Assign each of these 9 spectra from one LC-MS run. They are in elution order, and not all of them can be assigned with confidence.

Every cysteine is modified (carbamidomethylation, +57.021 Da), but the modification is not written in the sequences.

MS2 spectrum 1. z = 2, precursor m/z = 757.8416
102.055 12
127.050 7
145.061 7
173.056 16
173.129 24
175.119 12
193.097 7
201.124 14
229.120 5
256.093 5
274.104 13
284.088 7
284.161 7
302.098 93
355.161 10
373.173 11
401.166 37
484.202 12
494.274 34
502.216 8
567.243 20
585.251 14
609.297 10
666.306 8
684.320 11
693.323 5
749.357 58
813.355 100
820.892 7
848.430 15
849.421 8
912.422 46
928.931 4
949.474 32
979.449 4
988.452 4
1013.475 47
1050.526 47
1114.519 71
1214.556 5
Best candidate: N(deam)GEVTTVGM(ox)DGYVR
Confidence: 99%
Not ruled out: none
Peaks accounted for: 102.055 immonium E | 145.061 a(2) | 173.056 b(2) | 173.129 internal VT-CO | 175.119 y(1) | 201.124 internal VT | 229.120 internal EV | 274.104 a(3) | 284.088 b(3)-H2O | 302.098 b(3) | 373.173 a(4) | 401.166 b(4) | 484.202 b(5)-H2O | 494.274 y(4) | 502.216 b(5) | 585.251 b(6)-H2O | 609.297 y(5) | 684.320 b(7)-H2O | 749.357 y(7)-CH4SO | 813.355 y(7) | 848.430 y(8)-CH4SO | 912.422 y(8) | 949.474 y(9)-CH4SO | 1013.475 y(9) | 1050.526 y(10)-CH4SO | 1114.519 y(10)

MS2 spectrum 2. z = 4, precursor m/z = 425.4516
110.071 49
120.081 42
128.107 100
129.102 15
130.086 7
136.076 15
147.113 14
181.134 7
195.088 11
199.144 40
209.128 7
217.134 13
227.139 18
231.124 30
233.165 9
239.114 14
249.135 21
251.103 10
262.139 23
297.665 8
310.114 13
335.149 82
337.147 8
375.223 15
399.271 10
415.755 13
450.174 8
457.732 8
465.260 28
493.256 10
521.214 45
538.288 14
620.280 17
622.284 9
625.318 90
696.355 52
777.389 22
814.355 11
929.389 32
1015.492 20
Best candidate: KHPFM(ox)IN(deam)GHVADCR
Confidence: 85%
Not ruled out: none
Peaks accounted for: 110.071 immonium H | 120.081 immonium F | 195.088 internal GH | 249.135 b(2)-NH3 | 310.114 internal N(deam)GH | 335.149 y(2) | 450.174 y(3) | 493.256 b(4)-NH3 | 521.214 y(4) | 620.280 y(5) | 625.318 b(11)++ | 814.355 y(7) | 929.389 y(8)

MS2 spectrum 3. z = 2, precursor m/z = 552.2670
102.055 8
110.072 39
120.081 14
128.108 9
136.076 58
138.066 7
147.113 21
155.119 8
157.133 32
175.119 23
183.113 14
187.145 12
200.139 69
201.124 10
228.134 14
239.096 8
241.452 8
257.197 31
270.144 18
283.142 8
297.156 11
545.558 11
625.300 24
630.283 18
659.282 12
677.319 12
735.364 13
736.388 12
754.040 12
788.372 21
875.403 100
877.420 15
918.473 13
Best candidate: NLSYTWYR picked at isotope +1
Confidence: 98%
Not ruled out: none
Peaks accounted for: 136.076 immonium Y | 175.119 y(1) | 183.113 internal LS-H2O | 200.139 a(2) | 201.124 internal LS | 228.134 b(2) | 297.156 b(3)-H2O | 788.372 y(5) | 875.403 y(6)

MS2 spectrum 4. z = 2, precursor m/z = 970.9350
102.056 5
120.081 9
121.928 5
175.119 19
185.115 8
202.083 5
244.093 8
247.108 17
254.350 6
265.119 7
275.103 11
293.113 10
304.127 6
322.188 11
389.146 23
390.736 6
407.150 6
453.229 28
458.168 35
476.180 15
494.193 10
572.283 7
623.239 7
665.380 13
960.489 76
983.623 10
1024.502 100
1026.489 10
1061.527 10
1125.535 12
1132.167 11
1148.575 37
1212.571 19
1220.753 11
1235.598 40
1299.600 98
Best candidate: EYNSFSSTPM(ox)DLVMFR picked at isotope +1
Confidence: 90%
Not ruled out: EYNSFSSTP(ox)MDLVMFR picked at isotope +1 [10%]
Same sequence; the site is what is uncertain.
Peaks accounted for under the best match: 102.056 a(1) | 120.081 immonium F | 175.119 y(1) | 202.083 internal NS | 265.119 a(2) | 275.103 b(2)-H2O | 293.113 b(2) | 322.188 y(2) | 389.146 b(3)-H2O | 407.150 b(3) | 453.229 y(3) | 476.180 b(4)-H2O | 494.193 b(4) | 623.239 b(5)-H2O | 665.380 y(5) | 1024.502 y(8) | 1125.535 y(9) | 1148.575 y(10)-CH4SO | 1212.571 y(10) | 1299.600 y(11)

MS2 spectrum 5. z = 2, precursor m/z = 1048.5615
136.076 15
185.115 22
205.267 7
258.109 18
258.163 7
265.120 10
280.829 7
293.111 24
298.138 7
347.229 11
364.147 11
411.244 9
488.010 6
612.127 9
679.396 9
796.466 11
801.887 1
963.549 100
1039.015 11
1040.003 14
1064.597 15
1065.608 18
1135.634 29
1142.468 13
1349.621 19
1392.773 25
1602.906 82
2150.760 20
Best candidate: YEAEPLGSLATPVAWVHVR picked at isotope +1
Confidence: 90%
Not ruled out: none
Peaks accounted for: 136.076 immonium Y | 265.120 a(2) | 293.111 b(2) | 298.138 internal AEP | 364.147 b(3) | 411.244 y(3) | 963.549 y(8) | 1064.597 y(9) | 1065.608 y(9) isotope | 1135.634 y(10) | 1392.773 y(13) | 1602.906 y(15)

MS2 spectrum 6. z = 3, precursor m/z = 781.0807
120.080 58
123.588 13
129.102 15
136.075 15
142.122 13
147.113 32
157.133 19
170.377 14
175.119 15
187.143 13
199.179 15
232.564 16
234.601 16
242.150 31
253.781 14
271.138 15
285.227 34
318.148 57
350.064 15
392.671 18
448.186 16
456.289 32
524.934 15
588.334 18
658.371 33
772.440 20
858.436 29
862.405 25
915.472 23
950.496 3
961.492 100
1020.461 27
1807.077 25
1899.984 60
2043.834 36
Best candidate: AAVAQAISEDAGKDLEIAMPALR picked at isotope +1
Confidence: 90%
Not ruled out: none
Peaks accounted for: 175.119 y(1) | 242.150 b(3) | 271.138 internal AQA | 456.289 y(4) | 658.371 y(6) | 858.436 y(16)++ | 950.496 y(18)++ | 1899.984 y(18)

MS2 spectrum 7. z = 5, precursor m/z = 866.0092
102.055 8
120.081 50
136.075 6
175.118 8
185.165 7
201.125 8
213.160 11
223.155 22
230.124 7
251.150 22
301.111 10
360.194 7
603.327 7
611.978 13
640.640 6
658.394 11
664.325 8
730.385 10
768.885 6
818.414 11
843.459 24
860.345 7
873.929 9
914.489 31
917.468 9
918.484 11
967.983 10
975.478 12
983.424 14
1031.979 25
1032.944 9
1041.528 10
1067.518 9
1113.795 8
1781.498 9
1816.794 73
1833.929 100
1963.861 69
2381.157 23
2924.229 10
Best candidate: HLPM(ox)VQEEFPHNPEDFVEANDPTVEEEEAYKAWLLR picked at isotope +1
Confidence: 70%
Not ruled out: HLP(ox)MVQEEFPHNPEDFVEANDPTVEEEEAYKAWLLR picked at isotope +1 [5%]; HLPMVQEEFP(ox)HNPEDFVEANDPTVEEEEAYKAWLLR picked at isotope +1 [5%]; HLPMVQEEFPHNP(ox)EDFVEANDPTVEEEEAYKAWLLR picked at isotope +1 [5%]
Same sequence; the site is what is uncertain.
Peaks accounted for under the best match: 102.055 immonium E | 120.081 immonium F | 136.075 immonium Y | 175.118 y(1) | 223.155 a(2) | 251.150 b(2) | 301.111 internal AND | 611.978 y(15)+++ | 658.394 y(5) | 768.885 y(12)++ | 818.414 y(13)++ | 917.468 y(15)++ | 1031.979 b(17)++ | 1067.518 y(18)++ | 1816.794 b(15) | 1833.929 y(15) | 1963.861 b(16)

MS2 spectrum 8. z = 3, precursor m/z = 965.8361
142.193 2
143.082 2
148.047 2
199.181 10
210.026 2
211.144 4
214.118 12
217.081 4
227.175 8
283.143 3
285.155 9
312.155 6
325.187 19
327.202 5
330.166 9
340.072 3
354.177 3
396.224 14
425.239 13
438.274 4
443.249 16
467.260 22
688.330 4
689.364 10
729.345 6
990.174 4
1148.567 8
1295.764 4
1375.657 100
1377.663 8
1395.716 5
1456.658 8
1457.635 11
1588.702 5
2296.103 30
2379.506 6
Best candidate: AAAALSLPLNITAVMPLCEHMPSGMAVK picked at isotope +2
Confidence: 60%
Not ruled out: none
Peaks accounted for: 143.082 b(2) | 214.118 b(3) | 285.155 b(4) | 325.187 internal PLN | 327.202 internal AAAL | 467.260 b(6)-H2O | 689.364 y(7) | 1148.567 y(21)++ | 1456.658 y(13)

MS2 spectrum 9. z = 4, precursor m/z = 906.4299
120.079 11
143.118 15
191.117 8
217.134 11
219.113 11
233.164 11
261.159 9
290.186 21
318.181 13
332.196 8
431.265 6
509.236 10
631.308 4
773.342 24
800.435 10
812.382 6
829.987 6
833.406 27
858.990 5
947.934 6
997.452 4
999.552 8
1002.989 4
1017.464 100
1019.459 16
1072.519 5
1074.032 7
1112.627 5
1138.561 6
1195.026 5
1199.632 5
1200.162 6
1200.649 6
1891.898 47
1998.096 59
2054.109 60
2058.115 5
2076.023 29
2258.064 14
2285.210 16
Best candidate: KLVELILHMDDDQDPELAAQ(deam)CAVPFPDQEER
Confidence: 65%
Not ruled out: KLVELILHMDDDQDPELAAQCAVPFPDQEER picked at isotope +1 [20%]
A deamidated peptide is hard to tell from a heavier isotope of the unmodified one.
Peaks accounted for under the best match: 120.079 immonium F | 509.236 y(8)++ | 631.308 b(16)+++ | 773.342 y(6) | 833.406 b(14)++ | 1002.989 b(17)++ | 1017.464 y(8) | 1074.032 b(19)++ | 1138.561 b(20)++ | 1891.898 b(16) | 2076.023 b(18) | 2258.064 b(20)-H2O

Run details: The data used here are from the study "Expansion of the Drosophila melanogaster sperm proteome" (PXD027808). The sample was sourced from Drosophila melanogaster. Conditions of this sample: strain: w1118; material: sperm from seminal vesicles; time: 7 days old; medium: cornmeal medium. Peptides were produced with trypsin as the protease. Measured on Q Exactive.